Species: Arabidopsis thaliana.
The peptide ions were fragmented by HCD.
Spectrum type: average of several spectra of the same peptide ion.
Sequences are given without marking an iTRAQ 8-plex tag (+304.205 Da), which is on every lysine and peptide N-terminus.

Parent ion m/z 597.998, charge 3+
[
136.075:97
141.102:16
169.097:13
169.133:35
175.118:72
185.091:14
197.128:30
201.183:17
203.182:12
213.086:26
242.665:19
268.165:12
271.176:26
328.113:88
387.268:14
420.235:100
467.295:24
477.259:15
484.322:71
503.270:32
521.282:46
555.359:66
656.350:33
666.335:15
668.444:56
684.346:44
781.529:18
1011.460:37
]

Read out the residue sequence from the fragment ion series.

The precursor has m/z 597.998 and charge 3+, which gives a neutral mass of 1790.972 Da.

y ions: C-terminus first, starting mass water plus a proton (19.018):
y1 175.118: +156.100 = R
y3 387.268: +212.150 = a gap that fits L/I + V (order open)
y4 484.322: +97.054 = P
y5 555.359: +71.037 = A
y6 668.444: +113.085 = L/I
y7 781.529: +113.085 = L/I
Subtracting the last y ion from MH+: 1010.45 = residues not identified by this step

From the N-terminus, the b series, with one proton (1.007) as its origin:
b1 420.235: +419.228 = D with the terminal +304.21
b2 521.282: +101.047 = T
b3 684.346: +163.064 = Y
b ion 1011.460: +327.114 = residues not identified by this step

Putting the steps together: DTY[gap 327.114]LLAP[gap 212.150]R. This is not a full sequence. Read L as L or I.

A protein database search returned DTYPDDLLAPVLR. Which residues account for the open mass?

Gap 327.114 -> PDD (327.107)
Gap 212.150 -> VL (212.152)
Peptide mass: 1790.972 Da (calculated).

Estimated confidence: confident, 99%
Fragment ions:
175.118  y1
387.268  y3
484.322  y4
242.665  y4++
555.359  y5
668.444  y6
781.529  y7
420.235  b1
521.282  b2
684.346  b3
1011.460  b6
271.176  y2-NH3
467.295  y4-NH3
503.270  b2-H2O
666.335  b3-H2O
656.350  a3
141.102  internal AP-CO
169.097  internal AP
169.133  internal PV-CO
185.091  internal PD-CO
197.128  internal PV
213.086  internal PD
268.165  internal APV
328.113  internal PDD
136.075  imm Y